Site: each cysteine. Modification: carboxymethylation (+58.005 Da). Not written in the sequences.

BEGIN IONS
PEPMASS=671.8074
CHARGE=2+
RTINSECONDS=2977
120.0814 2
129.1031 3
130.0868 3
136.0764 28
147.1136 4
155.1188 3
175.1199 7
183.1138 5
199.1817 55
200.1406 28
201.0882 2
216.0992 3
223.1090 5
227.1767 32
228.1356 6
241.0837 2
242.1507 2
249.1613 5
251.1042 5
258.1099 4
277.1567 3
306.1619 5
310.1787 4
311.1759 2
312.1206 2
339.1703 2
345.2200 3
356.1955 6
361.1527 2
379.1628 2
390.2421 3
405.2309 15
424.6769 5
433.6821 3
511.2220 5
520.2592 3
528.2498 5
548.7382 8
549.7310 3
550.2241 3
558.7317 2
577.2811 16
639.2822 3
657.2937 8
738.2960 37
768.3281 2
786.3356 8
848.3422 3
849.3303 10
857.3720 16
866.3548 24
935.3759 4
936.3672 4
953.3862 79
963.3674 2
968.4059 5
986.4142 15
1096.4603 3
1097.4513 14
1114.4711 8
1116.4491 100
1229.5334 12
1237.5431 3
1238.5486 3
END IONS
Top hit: ILYSQCGDVMR
Confidence: secure, 99%
Molecular formula: C56H91N15O19S2; Precursor mass error: -4.1 ppm; Intensity explained: 70%; Precursor neutral mass: 1341.600 Da
Assignments: {"136.0764": "immonium Y", "175.1199": "y1", "199.1817": "a2", "216.0992": "int SQ", "223.1090": "int YS-28", "227.1767": "b2", "249.1613": "int LY-28", "251.1042": "int YS", "277.1567": "int LY", "306.1619": "y2", "361.1527": "int YSQ-18", "379.1628": "int YSQ", "390.2421": "b3", "405.2309": "y3", "424.6769": "y7-18^2", "433.6821": "y7^2", "520.2592": "y4", "558.7317": "y9^2", "577.2811": "y5", "738.2960": "y6", "848.3422": "y7-18", "849.3303": "y7-17", "866.3548": "y7", "935.3759": "y8-18", "936.3672": "y8-17", "953.3862": "y8", "1116.4491": "y9", "1229.5334": "y10"}

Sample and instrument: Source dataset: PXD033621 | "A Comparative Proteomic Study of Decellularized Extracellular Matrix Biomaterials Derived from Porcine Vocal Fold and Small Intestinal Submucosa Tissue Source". The sample is from Sus scrofa. The sample: material: vocal fold; treatment: decellularized. Protease for the digest: trypsin. The instrument was Orbitrap Fusion.